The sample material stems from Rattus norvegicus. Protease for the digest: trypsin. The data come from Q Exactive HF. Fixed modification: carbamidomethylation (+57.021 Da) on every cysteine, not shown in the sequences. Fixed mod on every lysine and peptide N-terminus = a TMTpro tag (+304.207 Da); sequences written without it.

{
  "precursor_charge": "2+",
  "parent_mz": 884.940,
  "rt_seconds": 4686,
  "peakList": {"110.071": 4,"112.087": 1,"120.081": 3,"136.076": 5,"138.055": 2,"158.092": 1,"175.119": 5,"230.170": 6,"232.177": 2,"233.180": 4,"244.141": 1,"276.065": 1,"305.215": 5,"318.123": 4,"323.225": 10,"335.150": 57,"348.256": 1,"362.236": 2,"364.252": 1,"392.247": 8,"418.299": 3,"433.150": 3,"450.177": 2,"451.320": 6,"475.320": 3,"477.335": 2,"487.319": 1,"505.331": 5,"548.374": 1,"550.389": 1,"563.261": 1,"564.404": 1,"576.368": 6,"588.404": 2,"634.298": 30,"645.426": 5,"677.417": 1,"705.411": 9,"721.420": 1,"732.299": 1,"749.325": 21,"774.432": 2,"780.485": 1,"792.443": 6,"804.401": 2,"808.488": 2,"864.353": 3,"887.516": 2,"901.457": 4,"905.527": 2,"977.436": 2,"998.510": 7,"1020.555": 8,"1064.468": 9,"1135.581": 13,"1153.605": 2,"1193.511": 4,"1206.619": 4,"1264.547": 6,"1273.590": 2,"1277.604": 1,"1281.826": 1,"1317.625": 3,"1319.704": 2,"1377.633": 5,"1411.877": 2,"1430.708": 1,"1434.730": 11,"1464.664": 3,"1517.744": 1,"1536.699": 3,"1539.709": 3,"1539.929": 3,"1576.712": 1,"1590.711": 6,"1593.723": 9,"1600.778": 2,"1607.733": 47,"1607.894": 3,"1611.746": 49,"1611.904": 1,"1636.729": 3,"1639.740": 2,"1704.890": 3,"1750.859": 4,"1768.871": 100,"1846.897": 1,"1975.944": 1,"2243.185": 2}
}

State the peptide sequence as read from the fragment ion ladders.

The precursor at m/z 884.940 with charge 2+ has a neutral mass of 1767.865 Da.

y-ion ladder, read starting at the C-terminus, from H2O plus a proton (19.018):
y1 175.119: +156.101 = R
y2 335.150: +160.031 = C(+57.02)
y3 450.177: +115.027 = tentatively D
y4 563.261: +113.084 = L/I
y5 634.298: +71.037 = A
y6 749.325: +115.027 = D
y7 864.353: +115.028 = D
y8 977.436: +113.083 = L/I
y9 1064.468: +87.032 = S
y10 1193.511: +129.043 = E
y11 1264.547: +71.036 = A
y12 1377.633: +113.086 = L/I
Gap from the last y ion to MH+: 391.24 = S with the terminal +304.21

Beginning at a proton (1.007), read the b ions from the N-terminus:
b1 392.247: +391.240 = S with the terminal +304.21
b2 505.331: +113.084 = L/I
b3 576.368: +71.037 = A
b4 705.411: +129.043 = E
b5 792.443: +87.032 = S
b6 905.527: +113.084 = L/I
b7 1020.555: +115.028 = D
b8 1135.581: +115.026 = D
b9 1206.619: +71.038 = A
b10 1319.704: +113.085 = L/I
b11 1434.730: +115.026 = tentatively D
Remaining mass between the last b ion and MH+ - H2O: 316.13 = maybe C(+57.02) + R; order not shown

So far the sequence reads SLAESLDDAL[115.026 Da]CR, with masses in place of the unread parts. L is written for L/I.

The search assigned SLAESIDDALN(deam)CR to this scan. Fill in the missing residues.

115.026 Da is N(deam), whose residues add up to 115.027.
Its calculated mass is 1767.863 Da, and the precursor gives 1767.865.

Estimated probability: 0.99
Assignments: 1768.87 precursor | 335.15 y2 | 634.30 y5 | 749.33 y6 | 1135.58 b8 | 1434.73 b11 | 1064.47 y9 | 705.41 b4 | 392.25 b1 | 1020.56 b7 | 792.44 b5 | 576.37 b3 | 1264.55 y11 | 175.12 y1 | 305.22 cleaved tag | 505.33 b2 | 1377.63 y12 | 1206.62 b9 | 1193.51 y10 | 318.12 y2-NH3 | 864.35 y7 | 433.15 y3-NH3 | 977.44 y8 | 905.53 b6 | 774.43 b5-H2O | 1319.70 b10 | 450.18 y3 | 477.34 a2 | 887.52 b6-H2O | 364.25 a1 | 158.09 y1-NH3 | 677.42 a4 | 563.26 y4 | 732.30 y6-NH3 | 276.07 internal N(deam)C | 487.32 b2-H2O | 548.37 a3 | 112.09 imm R-NH3